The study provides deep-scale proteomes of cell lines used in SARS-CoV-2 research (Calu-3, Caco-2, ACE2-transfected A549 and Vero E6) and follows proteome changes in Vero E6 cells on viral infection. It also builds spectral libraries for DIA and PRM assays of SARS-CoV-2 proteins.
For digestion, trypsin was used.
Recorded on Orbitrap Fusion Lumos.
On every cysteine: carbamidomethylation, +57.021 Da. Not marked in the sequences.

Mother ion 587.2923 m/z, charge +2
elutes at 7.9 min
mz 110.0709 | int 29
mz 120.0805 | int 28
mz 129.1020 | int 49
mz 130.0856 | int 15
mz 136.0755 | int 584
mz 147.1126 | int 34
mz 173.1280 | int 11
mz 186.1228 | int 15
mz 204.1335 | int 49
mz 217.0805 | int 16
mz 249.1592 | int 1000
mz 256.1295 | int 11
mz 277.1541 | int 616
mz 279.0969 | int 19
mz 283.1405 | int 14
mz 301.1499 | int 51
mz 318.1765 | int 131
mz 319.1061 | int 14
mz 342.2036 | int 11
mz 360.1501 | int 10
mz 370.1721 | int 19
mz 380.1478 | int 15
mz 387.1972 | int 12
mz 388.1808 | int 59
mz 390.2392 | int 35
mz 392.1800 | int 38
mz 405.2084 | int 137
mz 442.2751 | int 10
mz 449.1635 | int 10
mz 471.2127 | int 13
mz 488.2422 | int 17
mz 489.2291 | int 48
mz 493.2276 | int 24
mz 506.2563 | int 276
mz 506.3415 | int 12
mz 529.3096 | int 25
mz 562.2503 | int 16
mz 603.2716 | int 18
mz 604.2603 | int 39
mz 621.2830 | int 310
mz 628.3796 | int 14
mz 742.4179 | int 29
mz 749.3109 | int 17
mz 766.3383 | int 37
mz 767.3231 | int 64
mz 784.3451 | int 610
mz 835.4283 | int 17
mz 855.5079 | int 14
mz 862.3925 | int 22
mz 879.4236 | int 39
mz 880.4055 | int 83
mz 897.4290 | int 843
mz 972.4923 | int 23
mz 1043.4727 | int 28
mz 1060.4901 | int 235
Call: IYLYDTSNGK - almost certain
PTMs: none
Mass error: -1.1 ppm
Share of listed intensity explained: 94%
Backbone bonds with an ion: 9 of 9
Precursor neutral mass: 1172.570 Da
Residues the ladder does not order: none
Peaks accounted for:
129.1020	y1-H2O
130.0856	y1-NH3
136.0755	imm(Y)
147.1126	y1
186.1228	y2-H2O
204.1335	y2
217.0805	DT internal
249.1592	a2
277.1541	b2
279.0969	YD internal
301.1499	y3-NH3
318.1765	y3
360.1501	TSNG internal
387.1972	y4-H2O
388.1808	y4-NH3
390.2392	b3
392.1800	LYD internal
405.2084	y4
488.2422	y5-H2O
489.2291	y5-NH3
493.2276	LYDT internal
506.2563	y5
603.2716	y6-H2O
604.2603	y6-NH3
621.2830	y6
766.3383	y7-H2O
767.3231	y7-NH3
784.3451	y7
879.4236	y8-H2O
880.4055	y8-NH3
897.4290	y8
1043.4727	y9-NH3
1060.4901	y9